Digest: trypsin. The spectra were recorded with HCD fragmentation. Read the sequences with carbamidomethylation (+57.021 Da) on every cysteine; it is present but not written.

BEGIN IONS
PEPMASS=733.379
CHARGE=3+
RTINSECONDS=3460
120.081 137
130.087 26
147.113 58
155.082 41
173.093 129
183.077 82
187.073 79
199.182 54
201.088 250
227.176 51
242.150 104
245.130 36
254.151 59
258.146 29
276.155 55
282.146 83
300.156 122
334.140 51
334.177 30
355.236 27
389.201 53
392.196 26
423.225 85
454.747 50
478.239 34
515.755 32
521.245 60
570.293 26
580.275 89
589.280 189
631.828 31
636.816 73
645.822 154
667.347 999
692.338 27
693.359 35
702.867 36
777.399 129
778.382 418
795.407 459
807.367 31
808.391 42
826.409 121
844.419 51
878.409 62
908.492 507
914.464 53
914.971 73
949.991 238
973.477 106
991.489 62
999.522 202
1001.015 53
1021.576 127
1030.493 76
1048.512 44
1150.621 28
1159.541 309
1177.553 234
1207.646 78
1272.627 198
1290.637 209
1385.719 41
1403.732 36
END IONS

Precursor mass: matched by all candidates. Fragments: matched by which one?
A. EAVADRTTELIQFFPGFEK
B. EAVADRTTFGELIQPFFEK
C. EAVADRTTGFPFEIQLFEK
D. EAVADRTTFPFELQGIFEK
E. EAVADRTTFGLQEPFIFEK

EAVADRTTFGELIQPFFEK, option B.

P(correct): 99%
Fragment matches: {"120.081": "immonium F", "130.087": "y1-NH3", "147.113": "y1", "173.093": "a2", "183.077": "b2-H2O", "187.073": "internal AD", "199.182": "internal LI-CO", "201.088": "b2", "227.176": "internal LI", "242.150": "internal IQ", "245.130": "internal PF", "258.146": "y2-H2O", "276.155": "y2", "282.146": "b3-H2O", "300.156": "b3", "334.140": "internal FGE", "334.177": "y5++", "355.236": "internal LIQ", "389.201": "y6-H2O++", "392.196": "internal PFF", "423.225": "y3", "454.747": "y7++", "515.755": "b10-H2O++", "521.245": "internal PFFE", "570.293": "y4", "580.275": "b11-H2O++", "589.280": "b11++", "636.816": "b12-H2O++", "645.822": "b12++", "667.347": "y5", "693.359": "b13-H2O++", "777.399": "y6-H2O", "778.382": "y6-NH3", "795.407": "y6", "826.409": "b8-H2O", "844.419": "b8", "908.492": "y7", "914.464": "y15++", "914.971": "y15++ M+1", "949.991": "y16++", "973.477": "b9-H2O", "991.489": "b9", "999.522": "y17++", "1021.576": "y8", "1030.493": "b10-H2O", "1048.512": "b10", "1150.621": "y9", "1159.541": "b11-H2O", "1177.553": "b11", "1207.646": "y10", "1272.627": "b12-H2O", "1290.637": "b12", "1385.719": "b13-H2O", "1403.732": "b13"}